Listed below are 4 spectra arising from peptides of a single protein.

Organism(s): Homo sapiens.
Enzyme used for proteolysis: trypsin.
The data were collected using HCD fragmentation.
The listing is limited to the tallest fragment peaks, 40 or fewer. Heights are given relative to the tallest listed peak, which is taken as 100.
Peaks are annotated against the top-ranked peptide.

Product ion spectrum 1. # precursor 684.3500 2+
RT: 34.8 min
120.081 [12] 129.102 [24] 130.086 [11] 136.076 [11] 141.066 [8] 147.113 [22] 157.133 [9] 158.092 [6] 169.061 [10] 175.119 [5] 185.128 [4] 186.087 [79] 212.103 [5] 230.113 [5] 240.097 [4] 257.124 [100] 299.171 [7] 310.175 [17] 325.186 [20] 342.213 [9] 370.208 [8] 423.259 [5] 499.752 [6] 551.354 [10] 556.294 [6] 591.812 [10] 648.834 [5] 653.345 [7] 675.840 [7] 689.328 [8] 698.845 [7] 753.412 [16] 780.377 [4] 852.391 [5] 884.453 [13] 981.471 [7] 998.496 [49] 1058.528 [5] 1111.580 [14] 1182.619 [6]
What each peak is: {"y1-H2O": 129.10, "y1-NH3": 130.09, "Y immonium": 136.08, "y1": 147.11, "internal-AI-CO": 157.13, "a2": 158.09, "b2-NH3": 169.06, "internal-AI": 185.13, "b2": 186.09, "b3-NH3": 240.10, "b3": 257.12, "internal-NAI": 299.17, "y2": 310.18, "a4": 342.21, "b4": 370.21, "y3": 423.26, "y8++": 499.75, "y4": 551.35, "y9++": 556.29, "y10++": 591.81, "y11++": 648.83, "parent-NH3++": 675.84, "y6": 753.41, "y7": 884.45, "y8-NH3": 981.47, "y8": 998.50, "b10": 1058.53, "y9": 1111.58, "y10": 1182.62}
Possible identities:
  ANAINMSDKLYK 0.99

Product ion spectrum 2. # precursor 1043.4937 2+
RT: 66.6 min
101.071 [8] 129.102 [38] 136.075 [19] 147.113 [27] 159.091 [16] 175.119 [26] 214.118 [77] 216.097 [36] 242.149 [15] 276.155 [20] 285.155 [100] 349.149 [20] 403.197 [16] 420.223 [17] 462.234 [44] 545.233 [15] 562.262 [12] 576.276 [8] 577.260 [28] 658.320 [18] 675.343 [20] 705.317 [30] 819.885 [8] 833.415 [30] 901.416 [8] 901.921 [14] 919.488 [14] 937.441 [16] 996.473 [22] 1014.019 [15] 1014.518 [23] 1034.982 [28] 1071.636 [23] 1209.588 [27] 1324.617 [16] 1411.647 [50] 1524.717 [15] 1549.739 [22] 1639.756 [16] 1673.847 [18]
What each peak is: {"Q immonium": 101.07, "y1-H2O": 129.10, "Y immonium": 136.08, "y1": 147.11, "W immonium": 159.09, "b2": 214.12, "y2": 276.16, "b3": 285.16, "internal-NAY": 349.15, "internal-YKQ": 420.22, "y3": 462.23, "b5-NH3": 545.23, "b5": 562.26, "y4": 577.26, "b6-NH3": 658.32, "b6": 675.34, "y5": 705.32, "y13++": 819.89, "y6": 833.42, "y14++": 901.42, "y14++ 13C": 901.92, "y7": 996.47, "parent-NH3++": 1034.98, "y9": 1209.59, "y10": 1324.62, "y11": 1411.65, "y12": 1524.72}
Possible identities:
  VNAYNLSDNVYKQDWEK 0.99

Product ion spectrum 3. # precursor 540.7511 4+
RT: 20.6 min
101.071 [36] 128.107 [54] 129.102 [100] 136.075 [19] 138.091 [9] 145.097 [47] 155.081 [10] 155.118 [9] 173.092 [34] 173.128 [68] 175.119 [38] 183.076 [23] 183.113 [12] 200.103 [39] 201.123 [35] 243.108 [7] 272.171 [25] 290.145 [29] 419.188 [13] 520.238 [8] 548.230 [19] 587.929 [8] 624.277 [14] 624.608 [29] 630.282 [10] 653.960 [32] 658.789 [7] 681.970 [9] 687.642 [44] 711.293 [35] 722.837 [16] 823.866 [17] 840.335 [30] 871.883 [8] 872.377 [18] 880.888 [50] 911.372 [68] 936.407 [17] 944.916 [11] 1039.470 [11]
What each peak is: {"Q immonium": 101.07, "Y immonium": 136.08, "internal-TA-CO": 145.10, "internal-TA-H2O": 155.08, "internal-TA": 173.09, "a2": 173.13, "y1": 175.12, "b2-H2O": 183.11, "internal-AQ": 200.10, "b2": 201.12, "internal-QN": 243.11, "y2": 290.15, "y3": 419.19, "y8++": 520.24, "y4": 548.23, "y15+++": 630.28, "y16+++": 653.96, "y10++": 658.79, "y17+++": 687.64, "y5": 711.29, "y11++": 722.84, "y13++": 823.87, "y6": 840.34, "y14-H2O++": 871.88, "y14-NH3++": 872.38, "y14++": 880.89, "y7": 911.37, "y15-NH3++": 936.41, "y15++": 944.92, "y8": 1039.47}
Possible identities:
  VTAQNSDKNYKAEYEEDR 0.99

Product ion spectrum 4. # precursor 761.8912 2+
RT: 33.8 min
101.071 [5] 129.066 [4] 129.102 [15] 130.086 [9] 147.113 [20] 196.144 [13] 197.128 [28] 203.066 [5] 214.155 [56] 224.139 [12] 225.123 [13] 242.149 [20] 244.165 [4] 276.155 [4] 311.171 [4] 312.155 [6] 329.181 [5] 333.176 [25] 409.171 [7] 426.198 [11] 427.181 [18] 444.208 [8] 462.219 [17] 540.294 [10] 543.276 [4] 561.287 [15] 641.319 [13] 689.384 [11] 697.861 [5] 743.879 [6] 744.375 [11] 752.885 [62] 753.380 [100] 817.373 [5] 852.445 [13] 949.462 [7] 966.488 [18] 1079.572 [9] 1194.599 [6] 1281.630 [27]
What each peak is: {"a1": 101.07, "y1-H2O": 129.10, "y1-NH3": 130.09, "y1": 147.11, "internal-SD": 203.07, "a2": 214.16, "b2-H2O": 224.14, "b2-NH3": 225.12, "b2": 242.15, "y2": 276.16, "b3-H2O": 311.17, "b3-NH3": 312.16, "b3": 329.18, "y3": 333.18, "b4-H2O": 426.20, "b4-NH3": 427.18, "b4": 444.21, "y4": 462.22, "y9++": 540.29, "y5-H2O": 543.28, "y5": 561.29, "y11++": 641.32, "y6": 689.38, "y12++": 697.86, "parent-H2O++": 752.89, "parent-NH3++": 753.38, "b7-NH3": 817.37, "y7": 852.45, "y8-NH3": 949.46, "y8": 966.49, "y9": 1079.57, "y10": 1194.60, "y11": 1281.63}
Possible identities:
  QLSDLNYKVEGEK 0.99

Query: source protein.
Nebulin (NEB, P20929).